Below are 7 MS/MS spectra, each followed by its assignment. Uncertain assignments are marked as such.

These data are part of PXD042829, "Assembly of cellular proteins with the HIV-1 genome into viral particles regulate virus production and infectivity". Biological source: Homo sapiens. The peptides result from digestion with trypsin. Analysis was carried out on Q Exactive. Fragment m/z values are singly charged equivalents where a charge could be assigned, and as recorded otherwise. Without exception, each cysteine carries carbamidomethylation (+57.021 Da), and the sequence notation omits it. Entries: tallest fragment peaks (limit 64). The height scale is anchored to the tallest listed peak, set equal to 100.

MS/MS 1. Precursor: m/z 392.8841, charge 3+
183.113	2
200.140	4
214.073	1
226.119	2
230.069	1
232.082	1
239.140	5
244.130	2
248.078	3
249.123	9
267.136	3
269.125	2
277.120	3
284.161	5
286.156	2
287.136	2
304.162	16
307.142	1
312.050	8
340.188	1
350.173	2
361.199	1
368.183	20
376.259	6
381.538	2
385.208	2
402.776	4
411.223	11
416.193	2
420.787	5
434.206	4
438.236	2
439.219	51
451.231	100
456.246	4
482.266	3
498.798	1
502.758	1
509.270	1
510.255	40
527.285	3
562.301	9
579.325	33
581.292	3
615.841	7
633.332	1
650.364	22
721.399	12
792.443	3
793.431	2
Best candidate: QTLPSKAFER (confidence 0.60); QTLPSAKFER (confidence 0.25)
Measured neutral mass: 1175.630 Da
Interpreted peaks, assuming the first: int(KA) = 200.140 | y3++ = 226.119 | int(FE-CO) = 249.123 | int(FE) = 277.120 | y2-NH3 = 287.136 | y2 = 304.162 | y3-NH3 = 434.206 | y3 = 451.231 | b5-H2O = 509.270 | b5-NH3 = 510.255 | b5 = 527.285 | y5-NH3 = 633.332 | y5 = 650.364

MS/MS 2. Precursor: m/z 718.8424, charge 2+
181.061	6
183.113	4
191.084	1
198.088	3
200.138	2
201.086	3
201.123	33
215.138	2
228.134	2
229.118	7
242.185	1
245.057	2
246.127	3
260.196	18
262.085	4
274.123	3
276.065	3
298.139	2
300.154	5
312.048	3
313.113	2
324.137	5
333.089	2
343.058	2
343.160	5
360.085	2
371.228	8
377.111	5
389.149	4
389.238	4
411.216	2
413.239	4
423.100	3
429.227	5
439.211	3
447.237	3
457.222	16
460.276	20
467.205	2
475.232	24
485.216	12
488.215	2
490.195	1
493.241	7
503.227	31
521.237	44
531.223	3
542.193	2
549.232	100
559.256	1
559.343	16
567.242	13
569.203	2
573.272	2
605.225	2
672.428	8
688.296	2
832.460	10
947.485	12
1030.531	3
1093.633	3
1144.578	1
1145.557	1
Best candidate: DLNM(ox)DCIVAEIK (confidence 0.99)
Mass error: +1.1 ppm
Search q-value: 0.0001
Measured neutral mass: 1435.670 Da
Interpreted peaks: a2 = 201.123 | b2 = 229.118 | y2-H2O = 242.185 | y2 = 260.196 | int(VAE) = 300.154 | b3 = 343.160 | y3-H2O = 371.228 | int(NM(ox)D) = 377.111 | int(DCI) = 389.149 | y3 = 389.238 | int(IVAE) = 413.239 | int(M(ox)DC) = 423.100 | y4 = 460.276 | int(DCIV) = 488.215 | b4 = 490.195 | y5 = 559.343 | b5 = 605.225 | y6 = 672.428 | y7 = 832.460 | y8 = 947.485

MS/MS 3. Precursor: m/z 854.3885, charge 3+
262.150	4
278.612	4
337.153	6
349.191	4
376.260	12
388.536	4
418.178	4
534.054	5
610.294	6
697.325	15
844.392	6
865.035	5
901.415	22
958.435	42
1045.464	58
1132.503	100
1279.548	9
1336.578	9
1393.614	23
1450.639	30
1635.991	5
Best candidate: (pyro)-QLCSRSRSSSGSSPCHSWSPATR (confidence 0.60)
Measured neutral mass: 2560.144 Da
Interpreted peaks: b8 = 958.435 | b9 = 1045.464 | b10 = 1132.503

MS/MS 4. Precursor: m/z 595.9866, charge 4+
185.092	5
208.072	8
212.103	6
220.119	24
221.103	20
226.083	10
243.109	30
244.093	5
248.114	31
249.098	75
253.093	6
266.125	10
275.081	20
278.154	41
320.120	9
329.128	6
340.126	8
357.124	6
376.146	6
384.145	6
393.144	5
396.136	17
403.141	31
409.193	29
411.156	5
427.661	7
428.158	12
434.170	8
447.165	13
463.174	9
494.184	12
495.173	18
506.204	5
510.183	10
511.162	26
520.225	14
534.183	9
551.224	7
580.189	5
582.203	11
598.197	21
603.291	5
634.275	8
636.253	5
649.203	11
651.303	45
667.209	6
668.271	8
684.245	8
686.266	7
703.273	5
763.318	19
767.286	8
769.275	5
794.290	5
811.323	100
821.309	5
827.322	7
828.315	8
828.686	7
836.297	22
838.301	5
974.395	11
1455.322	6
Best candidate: QHM(ox)DSSTSAASSSNYCNQMMK (confidence 0.90)
Mass error: -0.6 ppm
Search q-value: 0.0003
Measured neutral mass: 2379.917 Da
Interpreted peaks: int(NQ) = 243.109 | b2-H2O = 248.114 | b2-NH3 = 249.098 | b2 = 266.125 | int(CN) = 275.081 | y2 = 278.154 | int(SSSN) = 376.146 | b7-H2O++ = 393.144 | b3-NH3 = 396.136 | int(CNQ) = 403.141 | y3 = 409.193 | b4-H2O = 510.183 | b4-NH3 = 511.162 | y4-NH3 = 520.225 | int(CNQM) = 534.183 | b11-H2O++ = 551.224 | b5-NH3 = 598.197 | y5-NH3 = 634.275 | y5 = 651.303 | b6-H2O = 684.245 | y6-NH3 = 794.290 | y6 = 811.323 | y7 = 974.395

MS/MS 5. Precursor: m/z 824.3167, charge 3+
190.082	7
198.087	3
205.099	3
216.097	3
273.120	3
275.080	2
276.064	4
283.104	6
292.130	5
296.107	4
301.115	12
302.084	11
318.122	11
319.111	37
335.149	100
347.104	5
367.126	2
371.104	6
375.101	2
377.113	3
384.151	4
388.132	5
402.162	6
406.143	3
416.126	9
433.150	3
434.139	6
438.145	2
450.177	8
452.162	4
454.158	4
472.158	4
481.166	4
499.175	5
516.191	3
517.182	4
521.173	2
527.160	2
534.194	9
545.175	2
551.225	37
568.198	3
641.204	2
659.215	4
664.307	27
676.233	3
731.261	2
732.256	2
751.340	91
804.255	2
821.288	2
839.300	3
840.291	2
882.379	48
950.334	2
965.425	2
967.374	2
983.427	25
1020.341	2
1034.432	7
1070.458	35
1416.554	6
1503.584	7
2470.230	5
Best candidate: HNDMHYECM(ox)TPCQVTSDSDK (confidence 0.60)
Measured neutral mass: 2469.928 Da
Interpreted peaks: b5++ = 318.122 | y5-NH3 = 534.194 | y5 = 551.225 | b10-H2O++ = 659.215 | y7 = 751.340

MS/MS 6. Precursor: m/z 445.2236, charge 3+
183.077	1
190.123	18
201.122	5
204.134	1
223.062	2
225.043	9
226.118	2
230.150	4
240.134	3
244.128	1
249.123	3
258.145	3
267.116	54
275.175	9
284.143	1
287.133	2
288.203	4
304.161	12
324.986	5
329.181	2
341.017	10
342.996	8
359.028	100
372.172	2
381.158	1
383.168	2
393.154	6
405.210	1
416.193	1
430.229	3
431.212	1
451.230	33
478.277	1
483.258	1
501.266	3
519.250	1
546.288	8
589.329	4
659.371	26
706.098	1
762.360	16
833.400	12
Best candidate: EKATGRYYAM(ox)K (confidence 0.90)
Mass error: -0.5 ppm
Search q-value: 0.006
Measured neutral mass: 1332.649 Da
Interpreted peaks: a2 = 230.150 | b2-H2O = 240.134 | b5++ = 244.128 | b2 = 258.145 | b3 = 329.181 | b4 = 430.229

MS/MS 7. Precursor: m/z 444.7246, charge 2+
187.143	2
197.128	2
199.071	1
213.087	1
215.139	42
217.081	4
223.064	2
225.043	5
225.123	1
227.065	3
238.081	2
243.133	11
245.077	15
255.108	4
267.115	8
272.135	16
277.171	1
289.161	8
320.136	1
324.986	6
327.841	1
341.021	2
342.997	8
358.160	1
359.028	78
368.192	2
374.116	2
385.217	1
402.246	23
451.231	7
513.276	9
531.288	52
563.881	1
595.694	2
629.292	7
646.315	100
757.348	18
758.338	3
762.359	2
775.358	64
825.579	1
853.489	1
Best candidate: LEDELNR (confidence 0.99)
Mass error: -0.2 ppm
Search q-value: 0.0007
Measured neutral mass: 887.435 Da
Interpreted peaks: a2 = 215.139 | int(ED-CO) = 217.081 | b2-H2O = 225.123 | int(ED-H2O) = 227.065 | b2 = 243.133 | int(ED) = 245.077 | y2-NH3 = 272.135 | y2 = 289.161 | b3 = 358.160 | int(EDE) = 374.116 | y3-NH3 = 385.217 | y3 = 402.246 | y4-H2O = 513.276 | y4 = 531.288 | y5-NH3 = 629.292 | y5 = 646.315 | y6-H2O = 757.348 | y6-NH3 = 758.338 | y6 = 775.358